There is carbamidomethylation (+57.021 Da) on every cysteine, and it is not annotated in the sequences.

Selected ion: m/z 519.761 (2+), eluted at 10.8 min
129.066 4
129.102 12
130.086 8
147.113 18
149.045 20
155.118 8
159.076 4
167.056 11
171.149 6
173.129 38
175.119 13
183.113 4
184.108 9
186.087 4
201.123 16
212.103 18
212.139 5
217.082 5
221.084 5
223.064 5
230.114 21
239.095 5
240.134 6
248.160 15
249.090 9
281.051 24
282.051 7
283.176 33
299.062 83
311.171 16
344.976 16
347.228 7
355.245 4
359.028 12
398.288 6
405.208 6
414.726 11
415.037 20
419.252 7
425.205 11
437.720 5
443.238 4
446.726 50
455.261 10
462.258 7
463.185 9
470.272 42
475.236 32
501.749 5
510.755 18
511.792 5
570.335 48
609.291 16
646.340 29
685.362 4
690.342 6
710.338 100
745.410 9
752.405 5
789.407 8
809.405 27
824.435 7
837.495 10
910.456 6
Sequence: AGTVTM[Oxidation]DVTK, near certain
Elemental formula: C42H75N11O17S
Bond coverage: 8 of 9
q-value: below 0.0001
Stretches of unproven order: A1-G2
Fragment assignments: 129.07 (b2), 129.10 (y1-H2O), 130.09 (y1-NH3), 147.11 (y1), 212.10 (b3-H2O), 230.11 (b3), 248.16 (y2), 311.17 (b4-H2O), 347.23 (y3), 405.21 (y7++), 446.73 (y8-H2O++), 462.26 (y4), 463.19 (internal VTM[Oxidation]D), 475.24 (y9-H2O++), 510.76 (p-H2O++), 609.29 (y5), 646.34 (y6-CH4SO), 710.34 (y6), 745.41 (y7-CH4SO), 809.41 (y7), 910.46 (y8)

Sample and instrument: Fecal microbes isolated by differential centrifugation; triflic acid protein extraction, reduction, alkylation, trypsin digestion (or FP-probe streptavidin enrichment); C18 desalting; 4 h nano C18 gradient; Orbitrap Fusion DDA, MS1 120K, MS2 30K. Conditions of this sample: organism: human gut microbiota; material: fecal microbes (stool). Proteins were digested with trypsin. Precursors were fragmented using HCD; instrument: Orbitrap Fusion.